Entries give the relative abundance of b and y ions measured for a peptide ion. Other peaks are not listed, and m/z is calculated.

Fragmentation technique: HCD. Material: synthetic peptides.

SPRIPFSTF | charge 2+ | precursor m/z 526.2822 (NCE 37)
[166.086,100%][y1] [185.092,3%][b2] [227.642,5%][b4++] [267.134,42%][y2] [276.169,18%][b5++] [341.193,35%][b3] [454.277,49%][b4] [551.330,4%][b5]
[698.398,53%][b6] [785.430,38%][b7] [867.472,3%][y7]

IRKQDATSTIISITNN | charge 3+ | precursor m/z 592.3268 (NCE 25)
[133.061,61%][y1] [247.104,46%][y2] [270.192,4%][b2] [321.190,1%][b5++] [348.151,31%][y3] [407.233,3%][b7++] [450.749,1%][b8++] [461.235,1%][y4]
[501.272,10%][b9++] [548.267,7%][y5] [557.814,55%][b10++] [614.356,66%][b11++] [641.373,4%][b5] [657.872,100%][b12++] [661.352,4%][y6] [712.410,1%][b6]
[714.414,52%][b13++] [764.938,60%][b14++] [813.458,16%][b7] [821.960,39%][b15++] [900.490,1%][b8] [1114.621,6%][b10] [1314.738,3%][b12]

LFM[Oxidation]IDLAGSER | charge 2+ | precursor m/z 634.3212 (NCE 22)
[175.119,4%][y1] [261.160,43%][b2] [304.162,5%][y2] [391.194,9%][y3] [408.195,81%][b3] [448.215,55%][y4] [504.245,100%][y9++] [519.252,47%][y5]
[521.279,22%][b4] [577.779,60%][y10++] [632.336,33%][y6] [636.306,23%][b5] [747.363,86%][y7] [749.390,17%][b6] [820.427,23%][b7] [860.447,90%][y8]
[877.449,4%][b8] [1007.483,77%][y9] [1154.551,4%][y10]

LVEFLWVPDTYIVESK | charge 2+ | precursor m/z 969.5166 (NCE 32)
[147.113,12%][y1] [213.160,28%][b2] [234.145,9%][y2] [342.202,33%][b3] [363.187,6%][y3] [462.256,19%][y4] [489.271,21%][b4] [575.340,8%][y5]
[602.355,11%][b5] [738.403,6%][y6] [788.434,15%][b6] [839.451,11%][y7] [887.503,8%][b7] [954.478,4%][y8] [1051.531,100%][y9] [1150.599,34%][y10]
[1336.678,33%][y11] [1449.762,7%][y12] [1596.831,3%][y13]

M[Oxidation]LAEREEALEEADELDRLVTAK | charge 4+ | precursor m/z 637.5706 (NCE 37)
[147.113,100%][y1] [218.150,73%][y2] [261.127,33%][b2] [268.164,13%][y7+++] [319.198,73%][y3] [332.164,14%][b3] [344.229,18%][y6++] [401.743,4%][y7++]
[418.266,13%][y4] [438.200,11%][b7++] [458.285,15%][y8++] [473.719,13%][b8++] [522.806,40%][y9++] [531.350,7%][y5] [580.320,18%][y10++] [615.838,46%][y11++]
[680.359,38%][y12++] [687.451,14%][y6] [696.359,4%][y18+++] [739.373,12%][y19+++] [744.881,38%][y13++] [763.052,33%][y20+++] [800.747,7%][y21+++] [801.423,20%][y14++]
[802.478,24%][y7] [836.941,4%][y15++] [875.393,21%][b7] [901.463,7%][y16++] [915.562,21%][y8] [946.430,37%][b8] [1044.605,18%][y9] [1059.514,14%][b9]
[1159.632,20%][y10] [1230.669,19%][y11]